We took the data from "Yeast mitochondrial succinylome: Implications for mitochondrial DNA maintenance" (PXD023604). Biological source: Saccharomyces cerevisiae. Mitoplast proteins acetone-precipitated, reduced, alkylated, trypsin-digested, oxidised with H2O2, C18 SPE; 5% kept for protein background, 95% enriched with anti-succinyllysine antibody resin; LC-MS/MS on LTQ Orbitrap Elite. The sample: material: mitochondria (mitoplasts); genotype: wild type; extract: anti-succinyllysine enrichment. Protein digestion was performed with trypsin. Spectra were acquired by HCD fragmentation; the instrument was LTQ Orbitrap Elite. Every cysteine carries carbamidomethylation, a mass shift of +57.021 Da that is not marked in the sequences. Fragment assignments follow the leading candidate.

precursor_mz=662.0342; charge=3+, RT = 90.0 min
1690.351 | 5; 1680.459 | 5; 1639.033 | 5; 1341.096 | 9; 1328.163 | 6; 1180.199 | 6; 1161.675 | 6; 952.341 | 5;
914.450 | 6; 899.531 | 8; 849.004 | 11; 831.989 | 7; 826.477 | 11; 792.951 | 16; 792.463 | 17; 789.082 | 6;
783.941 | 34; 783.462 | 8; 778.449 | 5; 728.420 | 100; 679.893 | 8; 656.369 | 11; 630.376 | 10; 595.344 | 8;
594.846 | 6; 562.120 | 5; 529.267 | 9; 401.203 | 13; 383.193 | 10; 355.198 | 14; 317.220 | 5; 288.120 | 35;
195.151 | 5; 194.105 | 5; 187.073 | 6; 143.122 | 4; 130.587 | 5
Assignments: y3 317.220 | y8 826.477 | y11^2 594.846 | y13^2 679.893 | y14^2 728.420 | y15^2 792.463 | y16^2 849.004 | y17^2 899.531 | b2 187.073 | b3 288.120 | b4 401.203 | b5 529.267 | y15-H2O^2 783.462 | y15-NH3^2 783.941 | b4-H2O 383.193 | precursor-NH3^3 656.369 | internal PGLPHK 630.376 | y11^2+i 595.344
Possible identities:
  ADTLQPGLPHKPLPSDLGK (confidence 0.90)
Modifications: none; Molecular formula: C89H146N24O27; Calculated monoisotopic mass: 1983.0789 Da; Mass error: +0.9 ppm; Share of listed intensity explained: 71%; Bonds covered: 8 of 18; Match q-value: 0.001; From protein: Succinate dehydrogenase [ubiquinone] flavoprotein subunit, mitochondrial (SDH1, Q00711); Location: 465-483; Organism: Saccharomyces cerevisiae; Measured neutral mass: 1983.081 Da; Specificity: one end was not made by the enzyme; Stretches of unproven order: A1-D2, G7-L8, P9-K11, P12-D16, L17-K19